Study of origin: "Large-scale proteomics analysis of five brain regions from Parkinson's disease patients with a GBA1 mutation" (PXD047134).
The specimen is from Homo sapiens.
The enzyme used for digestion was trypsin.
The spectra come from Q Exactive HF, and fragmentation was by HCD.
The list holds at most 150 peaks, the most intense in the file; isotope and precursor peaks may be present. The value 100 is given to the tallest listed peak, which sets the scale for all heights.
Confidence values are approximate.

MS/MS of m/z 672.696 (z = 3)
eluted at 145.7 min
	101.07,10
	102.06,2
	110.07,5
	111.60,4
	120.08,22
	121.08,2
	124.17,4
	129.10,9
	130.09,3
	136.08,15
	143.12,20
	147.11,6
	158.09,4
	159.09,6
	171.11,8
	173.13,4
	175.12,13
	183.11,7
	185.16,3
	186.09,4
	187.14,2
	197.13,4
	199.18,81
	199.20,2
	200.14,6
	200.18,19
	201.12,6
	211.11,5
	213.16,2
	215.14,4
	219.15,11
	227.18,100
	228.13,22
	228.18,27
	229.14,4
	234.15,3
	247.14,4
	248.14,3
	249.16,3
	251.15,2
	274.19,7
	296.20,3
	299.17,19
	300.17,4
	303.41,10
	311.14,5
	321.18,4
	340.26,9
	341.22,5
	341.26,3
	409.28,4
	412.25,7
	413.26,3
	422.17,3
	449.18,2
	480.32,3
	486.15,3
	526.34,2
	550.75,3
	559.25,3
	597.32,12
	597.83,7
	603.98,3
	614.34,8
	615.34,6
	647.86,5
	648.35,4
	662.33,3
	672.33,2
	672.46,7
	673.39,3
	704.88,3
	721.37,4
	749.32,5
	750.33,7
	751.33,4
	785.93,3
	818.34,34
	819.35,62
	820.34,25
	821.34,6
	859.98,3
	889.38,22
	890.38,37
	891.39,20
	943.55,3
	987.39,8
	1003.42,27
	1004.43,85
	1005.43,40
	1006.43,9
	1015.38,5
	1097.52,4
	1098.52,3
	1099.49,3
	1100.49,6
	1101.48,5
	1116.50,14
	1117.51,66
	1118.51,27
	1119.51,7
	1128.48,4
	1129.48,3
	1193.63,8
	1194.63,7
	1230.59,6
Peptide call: GIQFYLTPQFHHLLSSK
Probability correct: 90%
Calculated mass: 2015.0629 Da | Bonds covered: 8 of 16 | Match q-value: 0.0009 | Protein's organism: Homo sapiens | Observed mass: 2015.066 Da
Labelled peaks:
y1: 147.11
y2: 234.15
y3: 321.18
y10: 1193.63
y10^2: 597.32
y11^2: 647.86
y13^2: 785.93
b2: 171.11
b3: 299.17
y1-H2O: 129.10
y1-NH3: 130.09
a2: 143.12
imm. Q: 101.07
imm. H: 110.07
imm. F: 120.08
imm. Y: 136.08
imm. F 13C: 121.08
b3 13C: 300.17
y10^2 13C: 597.83
y10 13C: 1194.63